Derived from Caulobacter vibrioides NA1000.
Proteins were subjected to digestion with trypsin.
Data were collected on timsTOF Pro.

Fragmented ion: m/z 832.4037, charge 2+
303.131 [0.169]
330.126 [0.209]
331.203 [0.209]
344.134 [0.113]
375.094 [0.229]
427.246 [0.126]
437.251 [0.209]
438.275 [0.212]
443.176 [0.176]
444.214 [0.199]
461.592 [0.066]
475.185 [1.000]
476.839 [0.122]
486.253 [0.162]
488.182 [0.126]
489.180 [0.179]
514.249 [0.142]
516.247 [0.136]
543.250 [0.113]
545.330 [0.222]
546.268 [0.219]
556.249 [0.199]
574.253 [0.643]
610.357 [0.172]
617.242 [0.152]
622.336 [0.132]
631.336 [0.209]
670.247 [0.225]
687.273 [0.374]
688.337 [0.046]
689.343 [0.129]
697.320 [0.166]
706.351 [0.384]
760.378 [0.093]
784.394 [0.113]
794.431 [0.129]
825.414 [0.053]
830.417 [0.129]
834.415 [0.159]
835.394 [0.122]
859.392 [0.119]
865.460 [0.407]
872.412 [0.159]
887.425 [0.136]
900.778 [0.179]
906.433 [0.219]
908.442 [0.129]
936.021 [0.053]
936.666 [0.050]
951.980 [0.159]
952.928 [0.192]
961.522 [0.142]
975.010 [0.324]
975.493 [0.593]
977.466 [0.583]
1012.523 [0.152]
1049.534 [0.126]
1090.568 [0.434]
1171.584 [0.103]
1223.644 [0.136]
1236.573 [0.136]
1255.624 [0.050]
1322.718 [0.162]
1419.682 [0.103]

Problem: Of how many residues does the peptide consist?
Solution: 15 amino acid residues.

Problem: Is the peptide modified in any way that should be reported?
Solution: No, nothing to report.

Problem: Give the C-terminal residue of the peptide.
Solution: Arginine, i.e. R.

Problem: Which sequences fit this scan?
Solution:
1. MIDDVLAAELMSEAR [almost certain]

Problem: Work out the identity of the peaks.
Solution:
- 706.351: y(6)+
- 835.394: y(7)+
- 906.433: y(8)+
- 977.466: y(9)+
- 1090.568: y(10)+
- 1419.682: y(13)+
- 475.185: b(4)+
- 574.253: b(5)+
- 444.214: y(4)-H2O+
- 688.337: y(6)-H2O+
- 556.249: b(5)-H2O+
- 330.126: internal-DDV

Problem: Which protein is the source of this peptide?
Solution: Indole-3-glycerol phosphate synthase (trpC, B8GWP9), residues 147 to 161.